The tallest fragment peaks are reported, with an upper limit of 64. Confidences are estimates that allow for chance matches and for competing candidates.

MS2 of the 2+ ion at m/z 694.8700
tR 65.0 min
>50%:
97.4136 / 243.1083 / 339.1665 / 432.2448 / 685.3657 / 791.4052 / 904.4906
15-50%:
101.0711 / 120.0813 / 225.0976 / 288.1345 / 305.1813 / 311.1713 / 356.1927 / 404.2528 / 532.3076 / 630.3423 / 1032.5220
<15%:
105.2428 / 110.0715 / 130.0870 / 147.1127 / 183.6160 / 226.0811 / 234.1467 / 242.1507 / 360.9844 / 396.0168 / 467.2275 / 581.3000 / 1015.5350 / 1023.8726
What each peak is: prec-H2O^2 at 685.3657 | y7 at 791.4052 | b2 at 243.1083 | b3-NH3 at 339.1665 | y8 at 904.4906 | y3 at 305.1813 | b2-H2O at 225.0976 | b3 at 356.1927 | y5 at 532.3076 | y11^2 at 630.3423 | a1 at 101.0711 | y4 at 404.2528 | b2-NH3 at 226.0811 | y2 at 234.1467 | LQ internal at 242.1507 | y1-NH3 at 130.0870 | b4-NH3 at 467.2275 | y1 at 147.1127
What it could be:
1. QNLQLC[+57.0215]VQVASK via the M+1 peak (85%)
Formula: C58H102N18O19S
Theoretical neutral mass: 1386.7289 Da
Matched intensity: 65%
Backbone bonds with an ion: 10 of 11

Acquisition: The origin of the sample is Homo sapiens. Experimental condition: material: cord blood-derived erythroid cells; fraction: SCX fraction 4; method: Q Exactive, label-free. Proteolytic enzyme: trypsin. The fragments were produced by HCD.